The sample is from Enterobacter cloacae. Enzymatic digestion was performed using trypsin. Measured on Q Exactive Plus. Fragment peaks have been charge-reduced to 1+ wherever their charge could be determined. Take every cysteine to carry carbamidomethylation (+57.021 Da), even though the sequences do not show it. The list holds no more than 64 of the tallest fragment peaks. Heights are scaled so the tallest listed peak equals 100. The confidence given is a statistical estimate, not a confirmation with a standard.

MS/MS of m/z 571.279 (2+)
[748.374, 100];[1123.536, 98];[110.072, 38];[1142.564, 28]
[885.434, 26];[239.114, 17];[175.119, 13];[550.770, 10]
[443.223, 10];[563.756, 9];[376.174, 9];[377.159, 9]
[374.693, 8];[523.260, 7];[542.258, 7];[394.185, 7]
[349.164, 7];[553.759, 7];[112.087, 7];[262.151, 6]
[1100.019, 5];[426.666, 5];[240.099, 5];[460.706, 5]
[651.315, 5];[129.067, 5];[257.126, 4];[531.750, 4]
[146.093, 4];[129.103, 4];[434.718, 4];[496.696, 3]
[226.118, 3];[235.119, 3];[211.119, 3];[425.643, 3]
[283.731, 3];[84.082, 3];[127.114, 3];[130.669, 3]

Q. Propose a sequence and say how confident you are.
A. QQHPQQGYR [0.99]

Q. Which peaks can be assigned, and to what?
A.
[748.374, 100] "y6";[1123.536, 98] "?";[110.072, 38] "immonium H";[1142.564, 28] "?"
[885.434, 26] "y7";[239.114, 17] "b2-H2O";[175.119, 13] "y1";[550.770, 10] "?"
[443.223, 10] "y7(2+)";[563.756, 9] "?";[376.174, 9] "b3-H2O";[377.159, 9] "b3-NH3"
[374.693, 8] "y6(2+)";[523.260, 7] "y4";[542.258, 7] "?";[394.185, 7] "b3"
[349.164, 7] "?";[553.759, 7] "?";[112.087, 7] "immonium R-NH3";[262.151, 6] "?"
[1100.019, 5] "?";[426.666, 5] "?";[240.099, 5] "b2-NH3";[460.706, 5] "?"
[651.315, 5] "y5";[129.067, 5] "?";[257.126, 4] "b2";[531.750, 4] "?"
[146.093, 4] "?";[129.103, 4] "?";[434.718, 4] "?";[496.696, 3] "?"
[226.118, 3] "int(PQ)";[235.119, 3] "int(HP)";[211.119, 3] "?";[425.643, 3] "?"
[283.731, 3] "?";[84.082, 3] "?";[127.114, 3] "?";[130.669, 3] "?"

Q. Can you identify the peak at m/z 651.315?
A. m/z 651.315 is y5: the last 5 residues (QQGYR), charge 1+.

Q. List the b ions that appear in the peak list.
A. b2 and b3.

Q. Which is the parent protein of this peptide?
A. Aromatic amino acid permease (DN595_09105, A0AB37VKH9), residues 361 to 369 (shared; other genes: 6).